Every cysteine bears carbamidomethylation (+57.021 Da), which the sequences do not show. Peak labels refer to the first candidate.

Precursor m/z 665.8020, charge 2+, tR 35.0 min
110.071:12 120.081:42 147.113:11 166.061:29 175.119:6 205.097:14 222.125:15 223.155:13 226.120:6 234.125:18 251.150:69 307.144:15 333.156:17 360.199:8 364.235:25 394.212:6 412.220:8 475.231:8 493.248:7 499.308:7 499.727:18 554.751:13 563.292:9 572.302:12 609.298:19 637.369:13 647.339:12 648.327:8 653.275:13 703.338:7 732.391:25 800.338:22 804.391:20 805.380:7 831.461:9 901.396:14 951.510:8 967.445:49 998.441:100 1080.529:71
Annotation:
y_1	147.113
y_2	307.144
y_4	493.248
y_5	653.275
y_6	800.338
y_7	901.396
y_8	998.441
y_8^2+	499.727
b_2	205.097
b_3	333.156
y_4-H2O	475.231
y_9-H2O^2+	554.751
imm. F	120.081
Interpretation: FGQPTFCSVCK, firm, 99%
Matched intensity: 37%
Protein match: Protein kinase C delta type (Prkcd, P09215)
Residues: 166-176
Taxon: Rattus norvegicus
Cleavage: one end was not made by the enzyme
Stretches of unproven order: F1-G2, S8-V9

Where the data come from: This sample is of Rattus norvegicus origin. Decellularized scaffolds trypsin-digested; peptides separated on EASY-nLC 1000 nano-UHPLC, NSI ionization, analysed label-free (4D) on Orbitrap Exploris 480. Recorded for this sample: material: decellularized polycaprolactone fiber reinforced biotube. Proteins were cut into peptides with trypsin. Fragmentation used: HCD.